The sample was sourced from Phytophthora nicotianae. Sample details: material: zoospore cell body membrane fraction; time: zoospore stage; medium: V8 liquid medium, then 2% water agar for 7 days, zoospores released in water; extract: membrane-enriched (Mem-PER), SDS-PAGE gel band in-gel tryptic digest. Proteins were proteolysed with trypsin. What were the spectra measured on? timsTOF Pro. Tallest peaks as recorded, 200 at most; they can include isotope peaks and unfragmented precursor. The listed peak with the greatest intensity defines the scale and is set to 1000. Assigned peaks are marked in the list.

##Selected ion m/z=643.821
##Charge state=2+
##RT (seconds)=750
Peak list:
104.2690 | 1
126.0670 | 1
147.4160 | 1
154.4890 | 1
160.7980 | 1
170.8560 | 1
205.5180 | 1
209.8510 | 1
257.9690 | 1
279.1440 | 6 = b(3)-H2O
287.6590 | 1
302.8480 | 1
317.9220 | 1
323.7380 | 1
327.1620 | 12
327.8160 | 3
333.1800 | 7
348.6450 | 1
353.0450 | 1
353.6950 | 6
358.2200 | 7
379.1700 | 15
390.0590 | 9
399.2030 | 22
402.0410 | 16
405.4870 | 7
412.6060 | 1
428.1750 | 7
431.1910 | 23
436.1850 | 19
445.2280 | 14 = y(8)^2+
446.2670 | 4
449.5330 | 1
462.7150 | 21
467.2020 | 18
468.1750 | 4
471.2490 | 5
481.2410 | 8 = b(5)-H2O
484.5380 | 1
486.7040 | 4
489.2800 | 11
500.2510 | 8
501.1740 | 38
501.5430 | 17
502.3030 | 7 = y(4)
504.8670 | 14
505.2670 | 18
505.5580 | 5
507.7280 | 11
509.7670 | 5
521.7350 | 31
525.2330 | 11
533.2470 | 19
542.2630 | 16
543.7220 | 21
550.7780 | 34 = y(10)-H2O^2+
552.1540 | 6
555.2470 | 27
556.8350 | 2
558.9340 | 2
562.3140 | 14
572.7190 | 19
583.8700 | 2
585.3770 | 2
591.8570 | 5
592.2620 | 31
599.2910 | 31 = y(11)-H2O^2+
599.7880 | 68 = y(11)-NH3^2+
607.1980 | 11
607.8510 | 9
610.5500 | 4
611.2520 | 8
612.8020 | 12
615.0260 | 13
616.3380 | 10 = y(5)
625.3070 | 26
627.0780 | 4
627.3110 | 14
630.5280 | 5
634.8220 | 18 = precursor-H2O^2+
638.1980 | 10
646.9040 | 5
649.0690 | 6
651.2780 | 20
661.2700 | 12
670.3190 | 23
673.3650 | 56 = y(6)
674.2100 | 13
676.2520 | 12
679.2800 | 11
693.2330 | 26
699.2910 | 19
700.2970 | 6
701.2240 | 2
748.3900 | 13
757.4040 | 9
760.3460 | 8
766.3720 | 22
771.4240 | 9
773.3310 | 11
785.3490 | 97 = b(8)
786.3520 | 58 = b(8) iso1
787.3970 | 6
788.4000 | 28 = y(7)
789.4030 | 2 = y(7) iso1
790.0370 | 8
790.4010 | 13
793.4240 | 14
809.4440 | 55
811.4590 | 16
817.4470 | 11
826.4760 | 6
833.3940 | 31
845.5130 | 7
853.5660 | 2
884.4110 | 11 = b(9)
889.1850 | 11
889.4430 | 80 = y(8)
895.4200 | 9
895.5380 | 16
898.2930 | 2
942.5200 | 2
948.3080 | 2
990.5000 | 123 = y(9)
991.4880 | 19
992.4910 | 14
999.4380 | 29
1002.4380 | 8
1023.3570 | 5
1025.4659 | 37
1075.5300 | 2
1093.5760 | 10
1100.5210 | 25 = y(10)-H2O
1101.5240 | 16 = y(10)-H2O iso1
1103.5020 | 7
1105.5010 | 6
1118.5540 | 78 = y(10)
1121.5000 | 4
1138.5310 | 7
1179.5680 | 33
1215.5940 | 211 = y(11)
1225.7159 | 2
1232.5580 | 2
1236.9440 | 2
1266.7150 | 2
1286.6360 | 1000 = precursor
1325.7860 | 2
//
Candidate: APQTTDGNVLDR
Reliability: 99%
Mods: none | Intensity explained: 60% | Residues the ladder does not order: L10-R12